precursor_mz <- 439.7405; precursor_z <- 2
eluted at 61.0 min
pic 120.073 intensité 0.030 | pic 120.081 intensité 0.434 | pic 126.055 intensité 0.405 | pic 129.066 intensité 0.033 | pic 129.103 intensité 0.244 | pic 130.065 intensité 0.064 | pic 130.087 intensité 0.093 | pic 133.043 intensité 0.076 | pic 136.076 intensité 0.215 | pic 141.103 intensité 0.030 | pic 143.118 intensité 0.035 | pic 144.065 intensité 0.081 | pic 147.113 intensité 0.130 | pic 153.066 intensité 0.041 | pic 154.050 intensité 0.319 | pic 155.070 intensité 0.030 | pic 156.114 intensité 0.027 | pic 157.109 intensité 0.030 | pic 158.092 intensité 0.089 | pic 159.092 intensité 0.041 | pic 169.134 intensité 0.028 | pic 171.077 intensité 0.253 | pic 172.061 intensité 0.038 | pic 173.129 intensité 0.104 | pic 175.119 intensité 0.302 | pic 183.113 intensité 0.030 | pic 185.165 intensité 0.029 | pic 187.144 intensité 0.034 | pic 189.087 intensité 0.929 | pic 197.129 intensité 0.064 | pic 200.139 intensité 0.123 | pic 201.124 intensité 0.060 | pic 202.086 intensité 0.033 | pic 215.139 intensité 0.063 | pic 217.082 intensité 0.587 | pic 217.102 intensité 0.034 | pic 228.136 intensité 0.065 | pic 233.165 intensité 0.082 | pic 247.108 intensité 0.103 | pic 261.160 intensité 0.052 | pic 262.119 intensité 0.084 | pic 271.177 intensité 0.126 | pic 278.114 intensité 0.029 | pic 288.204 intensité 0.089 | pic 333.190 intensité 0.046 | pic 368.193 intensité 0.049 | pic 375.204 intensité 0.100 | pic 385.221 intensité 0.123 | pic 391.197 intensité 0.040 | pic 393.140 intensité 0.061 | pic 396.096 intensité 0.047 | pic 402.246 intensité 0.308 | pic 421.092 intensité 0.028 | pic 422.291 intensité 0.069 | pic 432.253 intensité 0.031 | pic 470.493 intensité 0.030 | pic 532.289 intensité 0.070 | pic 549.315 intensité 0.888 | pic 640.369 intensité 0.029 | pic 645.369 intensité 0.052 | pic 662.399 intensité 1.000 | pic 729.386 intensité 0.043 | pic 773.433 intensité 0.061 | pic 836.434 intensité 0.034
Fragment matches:
y_1: 175.119
y_2: 288.204
y_3: 402.246
y_4: 549.315
y_5: 662.399
b_2: 217.082
y_1-H2O: 157.109
y_1-NH3: 158.092
y_2-NH3: 271.177
y_3-NH3: 385.221
y_4-NH3: 532.289
y_5-NH3: 645.369
y_6-H2O: 773.433
a_2: 189.087
internal-NL-CO: 200.139
internal-NL: 228.136
internal-LF-CO: 233.165
internal-LF: 261.160
internal-FN: 262.119
internal-LFN: 375.204
immonium F: 120.081
Interpretation: SELFNLR
Probability: 99%
Calculated mass: 877.4658 Da
Cleavages seen: 5 of 6
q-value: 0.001
Residues whose order the peaks leave open: S1-E2

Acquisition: Protease for the digest: trypsin. Which instrument and fragmentation? Q Exactive and HCD.